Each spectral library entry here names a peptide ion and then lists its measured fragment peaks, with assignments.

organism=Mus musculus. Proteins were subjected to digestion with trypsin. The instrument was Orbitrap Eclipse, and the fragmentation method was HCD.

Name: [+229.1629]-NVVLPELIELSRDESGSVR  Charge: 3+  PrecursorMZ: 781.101
(110.071 202)
(120.081 130)
(158.092 119) (y(1)-NH3)
(175.119 733) (y(1))
(181.575 317)
(199.107 172) (int. PE-CO)
(227.102 431) (int. PE)
(230.170 927) (intact tag)
(248.180 107)
(316.218 172) (a(1))
(340.186 315) (int. LPE)
(344.213 701) (b(1))
(376.275 211)
(415.286 305) (a(2))
(443.281 758) (b(2))
(505.272 292) (y(5))
(542.349 920) (b(3))
(553.283 189) (y(10)++)
(634.315 390) (y(6))
(655.433 1000) (b(4))
(730.888 133) (y(13)++)
(731.389 158) (y(13)++ iso1)
(749.341 171) (y(7))
(775.431 118) (parent-NH3+++)
(843.935 202) (y(15)++)
(844.436 279) (y(15)++ iso1)
(881.528 467) (b(6))
(900.477 120) (y(16)++)
(900.978 218) (y(16)++ iso1)
(950.512 208)
(975.447 220) (y(9)-NH3)
(994.612 171) (b(7))
(1000.047 160)
(1057.069 153)
(1088.531 198) (y(10)-NH3)
(1092.586 275)
(1093.087 458)
(1217.573 234) (y(11)-NH3)
(1669.836 154) (y(15)-NH3)
(1670.837 197) (y(15)-NH3 iso1)
ID confidence: near certain

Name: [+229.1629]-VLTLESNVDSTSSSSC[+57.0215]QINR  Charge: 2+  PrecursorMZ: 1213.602
(133.043 33) (Imm-C(cam))
(158.092 31) (y(1)-NH3)
(173.149 33)
(175.119 140) (y(1))
(176.159 34)
(178.064 29)
(181.576 64)
(186.153 53)
(187.144 38) (int. LT-CO)
(188.159 78)
(197.128 45) (int. LT-H2O)
(202.082 34) (int. SN)
(215.139 45) (int. LT)
(229.166 29)
(230.170 1000) (intact tag)
(243.133 26) (int. LE)
(248.070 41) (int. SC[+57.0215])
(255.108 32)
(272.135 71) (y(2)-NH3)
(289.096 84) (int. C[+57.0215]Q)
(289.161 29) (y(2))
(301.243 430) (a(1))
(313.114 36) (int. ESN-H2O)
(328.254 60)
(329.238 520) (b(1))
(331.124 28) (int. ESN)
(376.128 40) (int. SC[+57.0215]Q)
(414.327 51) (a(2))
(442.322 266) (b(2))
(499.343 68)
(515.374 53) (a(3))
(525.359 71) (b(3)-H2O)
(543.369 232) (b(3))
(628.458 30) (a(4))
(638.442 26) (b(4)-H2O)
(656.453 76) (b(4))
(785.495 96) (b(5))
(872.527 26) (b(6))
(986.568 42) (b(7))
(1226.537 110) (y(11))
ID confidence: near certain